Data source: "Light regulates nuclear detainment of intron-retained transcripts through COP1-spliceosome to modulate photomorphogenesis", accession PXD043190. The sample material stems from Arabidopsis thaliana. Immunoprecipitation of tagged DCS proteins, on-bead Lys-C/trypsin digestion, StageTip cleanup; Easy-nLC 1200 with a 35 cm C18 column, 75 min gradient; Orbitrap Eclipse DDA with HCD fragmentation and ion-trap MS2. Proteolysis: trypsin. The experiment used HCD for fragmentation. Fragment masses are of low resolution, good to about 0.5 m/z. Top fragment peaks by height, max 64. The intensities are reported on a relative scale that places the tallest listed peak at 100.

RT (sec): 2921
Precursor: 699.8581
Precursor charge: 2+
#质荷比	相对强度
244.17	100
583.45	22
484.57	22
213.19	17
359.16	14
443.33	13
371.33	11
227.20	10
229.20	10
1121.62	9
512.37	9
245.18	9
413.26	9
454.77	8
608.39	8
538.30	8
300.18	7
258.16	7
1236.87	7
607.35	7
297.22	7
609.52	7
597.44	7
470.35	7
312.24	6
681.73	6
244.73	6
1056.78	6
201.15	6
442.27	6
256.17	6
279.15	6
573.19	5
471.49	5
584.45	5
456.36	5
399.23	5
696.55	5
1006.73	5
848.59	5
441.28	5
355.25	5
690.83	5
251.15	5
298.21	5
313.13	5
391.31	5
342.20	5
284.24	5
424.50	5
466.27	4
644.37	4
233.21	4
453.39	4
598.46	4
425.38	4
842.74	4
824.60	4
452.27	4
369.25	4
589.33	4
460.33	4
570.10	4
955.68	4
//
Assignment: VIVEAALNTEDPQ
Estimated confidence: 99%
Modifications: none
Chemical formula: C60H99N15O23
Theoretical neutral mass: 1397.7038 Da
Precursor error: -1.6 ppm
Share of listed intensity explained: 41%
Cleavages seen: 9 of 12
Precursor neutral mass: 1397.702 Da
Specificity: one end was not made by the enzyme
Residues the ladder does not order: V1-I2, T9-E10, P12-Q13
Peak labels: 213.19 b(2), 227.20 y(2)-NH3, 244.17 y(2), 284.24 a(3), 312.24 b(3), 342.20 y(3)-NH3, 359.16 y(3), 413.26 a(4), 441.28 b(4), 512.37 b(5), 583.45 b(6), 584.45 b(6) isotope, 589.33 y(5), 696.55 b(7)